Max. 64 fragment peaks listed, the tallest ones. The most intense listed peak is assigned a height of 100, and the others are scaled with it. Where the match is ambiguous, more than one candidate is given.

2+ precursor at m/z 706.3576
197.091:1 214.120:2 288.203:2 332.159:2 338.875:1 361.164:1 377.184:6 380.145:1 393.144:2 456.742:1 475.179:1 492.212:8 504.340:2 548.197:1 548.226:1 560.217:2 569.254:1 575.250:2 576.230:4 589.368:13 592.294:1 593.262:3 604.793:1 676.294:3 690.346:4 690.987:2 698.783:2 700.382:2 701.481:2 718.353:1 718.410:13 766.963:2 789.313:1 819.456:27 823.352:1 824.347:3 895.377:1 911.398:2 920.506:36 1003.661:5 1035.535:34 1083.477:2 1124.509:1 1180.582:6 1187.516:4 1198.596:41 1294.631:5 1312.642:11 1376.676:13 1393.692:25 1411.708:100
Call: VNYDTTESK[+86.0368]LR, 90%
PTMs: hydroxyisobutyrylation on K9 | Molecular formula: C60H98N16O23 | Monoisotopic mass: 1410.6991 Da | Precursor mass error: +1.1 ppm | Explained intensity: 79% | Cleavages seen: 8 of 10 | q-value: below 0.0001 | Taxon: Mus musculus | Order taken from the database: S8-K9, L10-R11
Matched peaks: 197.091 (b2-NH3), 214.120 (b2), 288.203 (y2), 377.184 (b3), 380.145 (internal-YDT), 393.144 (internal-NYD), 475.179 (b4-NH3), 492.212 (b4), 575.250 (b5-H2O), 576.230 (b5-NH3), 589.368 (y4), 593.262 (b5), 676.294 (b6-H2O), 718.410 (y5), 819.456 (y6), 823.352 (b7), 920.506 (y7), 1035.535 (y8), 1124.509 (b9), 1180.582 (y9-H2O), 1198.596 (y9), 1294.631 (y10-H2O), 1312.642 (y10), 1411.708 (precursor)

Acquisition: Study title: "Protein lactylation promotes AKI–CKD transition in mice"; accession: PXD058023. The sample was sourced from Mus musculus. The sample: material: kidney. Enzyme: trypsin. Source instrument: timsTOF Pro. The peak lists were processed by MaxQuant, which moves fragments of known charge to their 1+ m/z.